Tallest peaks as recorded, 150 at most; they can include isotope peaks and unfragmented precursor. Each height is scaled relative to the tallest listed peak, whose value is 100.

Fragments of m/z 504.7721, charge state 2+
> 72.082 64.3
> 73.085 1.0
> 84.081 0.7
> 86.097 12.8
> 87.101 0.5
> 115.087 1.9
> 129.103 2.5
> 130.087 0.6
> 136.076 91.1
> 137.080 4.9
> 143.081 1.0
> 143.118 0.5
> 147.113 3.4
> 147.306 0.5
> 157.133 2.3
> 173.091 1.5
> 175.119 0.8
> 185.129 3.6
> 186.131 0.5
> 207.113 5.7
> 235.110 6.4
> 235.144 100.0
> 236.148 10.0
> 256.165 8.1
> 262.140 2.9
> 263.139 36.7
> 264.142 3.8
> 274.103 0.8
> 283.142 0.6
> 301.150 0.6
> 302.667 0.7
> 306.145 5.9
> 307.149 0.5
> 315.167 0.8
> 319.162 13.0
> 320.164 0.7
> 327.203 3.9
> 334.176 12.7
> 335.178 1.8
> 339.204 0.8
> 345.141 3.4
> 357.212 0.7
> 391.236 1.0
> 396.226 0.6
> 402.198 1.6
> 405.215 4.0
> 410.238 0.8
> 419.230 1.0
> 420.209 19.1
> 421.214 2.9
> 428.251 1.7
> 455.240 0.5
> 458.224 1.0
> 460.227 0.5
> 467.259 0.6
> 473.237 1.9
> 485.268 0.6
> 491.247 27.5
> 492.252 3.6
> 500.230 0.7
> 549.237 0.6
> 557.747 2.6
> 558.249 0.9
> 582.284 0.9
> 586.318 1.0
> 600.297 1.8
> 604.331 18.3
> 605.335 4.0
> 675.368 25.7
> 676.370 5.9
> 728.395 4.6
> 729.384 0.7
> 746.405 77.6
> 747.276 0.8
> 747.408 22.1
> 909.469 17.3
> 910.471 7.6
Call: VYAAIATGDK
Confidence in the match: secure
Calculated mass: 1007.5288 Da | Mass error: +0.9 ppm | Share of listed intensity explained: 97% | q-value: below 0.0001 | Source protein: Small ribosomal subunit protein bS20 (rpsT, Q7N8X4) | Measured neutral mass: 1007.530 Da | Stretches of unproven order: none
What each peak is: 72.082 Imm-V | 73.085 Imm-V 13C | 84.081 Imm-K-NH3 | 86.097 Imm-L/I | 87.101 Imm-L/I 13C | 115.087 internal AA-CO | 129.103 y1-H2O | 130.087 y1-NH3 | 136.076 Imm-Y | 137.080 Imm-Y 13C | 143.081 internal AA | 147.113 y1 | 157.133 internal AI-CO | 173.091 internal AT | 185.129 internal AI | 186.131 internal AI 13C | 207.113 internal YA-CO | 235.110 internal YA | 235.144 a2 | 236.148 a2 13C | 256.165 internal AAI | 262.140 y2 | 263.139 b2 | 264.142 b2 13C | 274.103 internal TGD | 301.150 y3-H2O | 302.667 y6²⁺ | 306.145 internal YAA | 307.149 internal YAA 13C | 319.162 y3 | 320.164 y3 13C | 327.203 internal AAIA | 334.176 b3 | 335.178 b3 13C | 345.141 internal ATGD | 357.212 internal AIAT | 402.198 y4-H2O | 405.215 b4 | 419.230 internal YAAI | 420.209 y4 | 421.214 y4 13C | 455.240 y9²⁺ | 473.237 y5-H2O | 491.247 y5 | 492.252 y5 13C | 586.318 y6-H2O | 604.331 y6 | 605.335 y6 13C | 675.368 y7 | 676.370 y7 13C | 728.395 y8-H2O | 746.405 y8 | 747.408 y8 13C | 909.469 y9 | 910.471 y9 13C

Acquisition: Species sampled: Photorhabdus laumondii. Protease: trypsin. Acquisition instrument: Q Exactive.